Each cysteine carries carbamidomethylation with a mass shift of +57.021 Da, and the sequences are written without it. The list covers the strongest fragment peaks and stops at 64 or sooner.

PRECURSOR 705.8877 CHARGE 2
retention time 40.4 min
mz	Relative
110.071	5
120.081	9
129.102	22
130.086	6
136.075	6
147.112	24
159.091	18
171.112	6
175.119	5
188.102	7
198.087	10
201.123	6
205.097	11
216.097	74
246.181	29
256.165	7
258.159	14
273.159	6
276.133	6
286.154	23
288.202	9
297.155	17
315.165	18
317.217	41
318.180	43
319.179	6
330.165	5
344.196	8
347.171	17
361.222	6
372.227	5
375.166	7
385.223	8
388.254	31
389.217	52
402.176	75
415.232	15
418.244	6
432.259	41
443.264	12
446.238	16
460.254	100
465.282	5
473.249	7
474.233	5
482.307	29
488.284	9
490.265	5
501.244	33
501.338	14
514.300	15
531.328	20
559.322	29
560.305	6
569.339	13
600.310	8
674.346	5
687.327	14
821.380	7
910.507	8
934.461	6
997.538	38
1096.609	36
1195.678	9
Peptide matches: {"NTVVSNNLSPPIR": 0.99}
Modified residues: none | Calculated mass: 1409.7627 Da | Precursor error: -1.3 ppm | Explained intensity: 25% | Bonds covered: 8 of 12 | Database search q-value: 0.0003
Peak annotations:
ion	m/z
b2	216.097
y9	997.538
y10	1096.609
y4	482.307
b3	315.165
b3-H2O	297.155
y5	569.339
b2-H2O	198.087
y2	288.202
y11	1195.678
y8	910.507
a2	188.102
y1	175.119
y9-H2O++	490.265
y4-NH3	465.282

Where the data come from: The sample derives from Actinia fragacea. Experimental condition: material: nematocysts; extract: SDT buffer protein extract, trypsin digest. The peptides come from proteins digested with trypsin. Data were collected on Q Exactive HF.